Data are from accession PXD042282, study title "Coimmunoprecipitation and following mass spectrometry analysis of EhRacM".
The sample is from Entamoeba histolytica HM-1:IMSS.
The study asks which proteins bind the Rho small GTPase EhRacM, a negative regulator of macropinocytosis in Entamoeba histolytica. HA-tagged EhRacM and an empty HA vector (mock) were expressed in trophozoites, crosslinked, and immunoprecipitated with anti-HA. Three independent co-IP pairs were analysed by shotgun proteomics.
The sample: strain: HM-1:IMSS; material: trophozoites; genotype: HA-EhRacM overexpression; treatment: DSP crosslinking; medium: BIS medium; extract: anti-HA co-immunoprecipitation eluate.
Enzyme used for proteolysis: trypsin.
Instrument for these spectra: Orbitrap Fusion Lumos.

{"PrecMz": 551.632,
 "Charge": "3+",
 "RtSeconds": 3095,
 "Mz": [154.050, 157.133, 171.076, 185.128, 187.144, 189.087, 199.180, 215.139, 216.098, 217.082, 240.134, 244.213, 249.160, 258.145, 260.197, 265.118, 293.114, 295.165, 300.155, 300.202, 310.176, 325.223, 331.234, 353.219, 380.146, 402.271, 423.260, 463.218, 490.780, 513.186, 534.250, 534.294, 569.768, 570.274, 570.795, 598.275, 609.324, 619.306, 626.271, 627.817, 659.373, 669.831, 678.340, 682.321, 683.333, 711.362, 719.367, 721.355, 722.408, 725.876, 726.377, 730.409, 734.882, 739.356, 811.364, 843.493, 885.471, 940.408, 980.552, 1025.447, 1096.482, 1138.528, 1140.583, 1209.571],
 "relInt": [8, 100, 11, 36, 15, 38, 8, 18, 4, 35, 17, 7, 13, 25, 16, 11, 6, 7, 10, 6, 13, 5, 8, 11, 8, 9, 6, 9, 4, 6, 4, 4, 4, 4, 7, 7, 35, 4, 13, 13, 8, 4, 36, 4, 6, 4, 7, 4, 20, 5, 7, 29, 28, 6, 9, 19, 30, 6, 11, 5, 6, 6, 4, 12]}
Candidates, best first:
1) ALLTNC(cam)HIAQEAAIK (confident)
Calculated monoisotopic mass: 1651.8716 Da | Explained intensity: 47% | Bond coverage: 11 of 14 | Protein match: Uncharacterized protein (EHI_068510, C4LU42) | Position in protein: 72-86 | Organism: Entamoeba histolytica
Identified fragments: y2 +IK 260.197, y3 +A 331.234, y4 +A 402.271, y6 +QE 659.373, y7 +A 730.409, y8 +I 843.493, y9 +H 980.552, y9++ 490.780, y10 +C(cam) 1140.583, y10++ 570.795, y11++ +N 627.817, y12++ +T 678.340, y13++ +L 734.882, b2 +AL 185.128, y11-NH3++ 619.306, y12-NH3++ 669.831, y13-H2O++ 725.876, a2 157.133, int. LT-CO 187.144, int. LT 215.139, int. TN 216.098, int. TNC(cam)H 513.186, y13-H2O++ M+1 726.377
Likely also present: SEYIGEIYK, 2+, precursor 551.28. Ions: b2 217.082, y2 310.176, b3 380.146, y3 423.260, y5 609.324, y6 722.408, y7 885.471